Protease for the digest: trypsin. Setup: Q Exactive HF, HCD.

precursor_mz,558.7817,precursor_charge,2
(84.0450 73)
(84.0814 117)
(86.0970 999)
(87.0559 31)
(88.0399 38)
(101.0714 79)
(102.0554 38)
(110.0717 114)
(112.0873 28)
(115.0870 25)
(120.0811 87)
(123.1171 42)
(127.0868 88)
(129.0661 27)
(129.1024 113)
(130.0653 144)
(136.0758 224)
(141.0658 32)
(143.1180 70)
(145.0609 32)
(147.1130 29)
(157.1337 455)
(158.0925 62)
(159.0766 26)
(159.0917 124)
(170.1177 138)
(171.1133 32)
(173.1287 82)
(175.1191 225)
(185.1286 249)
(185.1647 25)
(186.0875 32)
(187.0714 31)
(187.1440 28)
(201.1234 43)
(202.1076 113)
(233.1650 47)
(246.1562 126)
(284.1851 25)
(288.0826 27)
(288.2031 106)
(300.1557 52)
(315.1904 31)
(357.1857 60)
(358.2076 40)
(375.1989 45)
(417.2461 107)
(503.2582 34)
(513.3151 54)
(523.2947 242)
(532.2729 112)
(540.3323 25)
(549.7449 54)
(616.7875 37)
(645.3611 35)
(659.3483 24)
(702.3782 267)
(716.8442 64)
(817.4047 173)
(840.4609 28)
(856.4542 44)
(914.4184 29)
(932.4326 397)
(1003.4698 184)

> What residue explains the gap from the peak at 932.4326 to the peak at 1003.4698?
Spacing 71.0372 -> alanine (A), residue mass 71.0371.

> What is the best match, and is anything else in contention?
LADDGLDELR [almost certain, 99%]

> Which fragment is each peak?
imm. E-18: 84.0450
imm. L/I: 86.0970
imm. D: 88.0399
imm. E: 102.0554
imm. R-17: 112.0873
int. GL-28: 143.1180
a2: 157.1337
y1-17: 158.0925
int. AD-28: 159.0766
int. GL: 171.1133
y1: 175.1191
b2: 185.1286
int. AD: 187.0714
int. DDG: 288.0826
y2: 288.2031
b3: 300.1557
y3: 417.2461
y4: 532.2729
y5: 645.3611
y6: 702.3782
y7: 817.4047
y8-18: 914.4184
y8: 932.4326
y9: 1003.4698